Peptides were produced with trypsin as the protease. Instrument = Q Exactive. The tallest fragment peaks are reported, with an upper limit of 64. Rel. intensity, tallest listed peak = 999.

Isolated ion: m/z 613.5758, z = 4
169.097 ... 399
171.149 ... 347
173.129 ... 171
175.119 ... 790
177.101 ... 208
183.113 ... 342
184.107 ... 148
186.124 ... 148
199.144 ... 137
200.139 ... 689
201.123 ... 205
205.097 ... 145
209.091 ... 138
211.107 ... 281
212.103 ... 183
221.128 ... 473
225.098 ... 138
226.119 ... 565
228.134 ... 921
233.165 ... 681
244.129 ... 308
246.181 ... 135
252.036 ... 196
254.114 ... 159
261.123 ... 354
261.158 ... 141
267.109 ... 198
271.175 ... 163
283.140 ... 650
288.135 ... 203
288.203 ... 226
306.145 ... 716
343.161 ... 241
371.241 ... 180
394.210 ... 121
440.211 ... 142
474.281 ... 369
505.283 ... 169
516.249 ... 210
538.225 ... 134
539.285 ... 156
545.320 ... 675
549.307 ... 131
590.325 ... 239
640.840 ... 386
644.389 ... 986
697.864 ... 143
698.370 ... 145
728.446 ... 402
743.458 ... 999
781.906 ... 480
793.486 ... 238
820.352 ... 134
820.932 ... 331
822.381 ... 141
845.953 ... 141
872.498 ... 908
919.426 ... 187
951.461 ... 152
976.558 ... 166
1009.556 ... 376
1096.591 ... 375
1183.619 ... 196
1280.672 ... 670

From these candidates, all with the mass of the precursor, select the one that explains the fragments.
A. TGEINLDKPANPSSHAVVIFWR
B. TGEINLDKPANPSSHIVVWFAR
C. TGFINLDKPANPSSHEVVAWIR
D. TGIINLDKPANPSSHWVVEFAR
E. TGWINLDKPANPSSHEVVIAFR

C (TGFINLDKPANPSSHEVVAWIR). Matched b and y ions per candidate: 1 for A, 1 for B, 17 for C, 1 for D and 3 for E.

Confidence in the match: 99%
Ion assignments:
743.458	y(6)
644.389	y(5)
228.134	internal-IN
872.498	y(7)
175.119	y(1)
306.145	b(3)
200.139	internal-IN-28
233.165	internal-FI-28
545.320	y(4)
1280.672	y(11)
283.140	internal-PAN
781.906	y(14)^2
169.097	internal-PA
640.840	y(11)^2
1009.556	y(8)
1096.591	y(9)
474.281	y(3)
171.149	internal-VV-28
244.129	internal-DK
343.161	internal-NLD
288.203	y(2)
516.249	b(5)-17
177.101	internal-GF-28
288.135	b(3)-18
267.109	internal-HE
1183.619	y(10)
212.103	internal-NP
505.283	y(8)^2
271.175	y(2)-17
184.107	internal-NP-28
205.097	internal-GF
698.370	y(12)^2+i
697.864	y(12)^2
845.953	y(15)^2
261.158	internal-FI
225.098	internal-SH
199.144	internal-VV
538.225	internal-PSSHE